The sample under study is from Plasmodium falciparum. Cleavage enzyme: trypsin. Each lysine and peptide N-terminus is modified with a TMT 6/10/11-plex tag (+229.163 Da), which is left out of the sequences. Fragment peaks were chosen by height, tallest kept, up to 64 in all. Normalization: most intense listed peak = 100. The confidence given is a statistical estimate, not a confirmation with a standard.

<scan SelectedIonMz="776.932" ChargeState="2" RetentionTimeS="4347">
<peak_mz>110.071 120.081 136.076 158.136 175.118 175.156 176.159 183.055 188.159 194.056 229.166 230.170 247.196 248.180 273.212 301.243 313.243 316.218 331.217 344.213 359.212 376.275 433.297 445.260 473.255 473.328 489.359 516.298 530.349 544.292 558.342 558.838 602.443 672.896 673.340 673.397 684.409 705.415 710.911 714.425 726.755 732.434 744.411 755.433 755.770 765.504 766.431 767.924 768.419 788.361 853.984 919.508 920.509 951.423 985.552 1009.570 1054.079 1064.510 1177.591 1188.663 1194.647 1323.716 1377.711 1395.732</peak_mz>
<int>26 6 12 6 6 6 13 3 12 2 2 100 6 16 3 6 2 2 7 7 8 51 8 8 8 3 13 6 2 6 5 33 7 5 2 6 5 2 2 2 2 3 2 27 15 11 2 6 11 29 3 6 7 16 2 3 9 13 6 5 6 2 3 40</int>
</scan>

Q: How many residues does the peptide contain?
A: Peptide length = 9 residues.

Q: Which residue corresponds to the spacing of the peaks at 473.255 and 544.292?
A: The distance between the peaks is 71.037, which fits the residue mass of alanine (A), 71.037.

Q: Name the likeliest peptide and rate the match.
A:
- ENAEN[Deamidated]YLIK, probability 0.99

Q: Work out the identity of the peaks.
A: Imm-Y (136.076) | tag ion (230.170) | a1 (331.217) | b1 (359.212) | y1 (376.275) | a2 (445.260) | b2 (473.255) | y2 (489.359) | a3 (516.298) | b3 (544.292) | y3 (602.443) | b4 (673.340) | y4 (765.504) | p-H2O++ (767.924) | p-NH3++ (768.419) | b5 (788.361) | b6 (951.423) | y6 (1009.570) | b7 (1064.510) | b8 (1177.591) | y8 (1194.647)

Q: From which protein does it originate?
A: Erythrocyte binding protein (erythrocyte-binding protein, Q25842), residues 392 to 400; the same sequence is also encoded elsewhere (other genes: 29).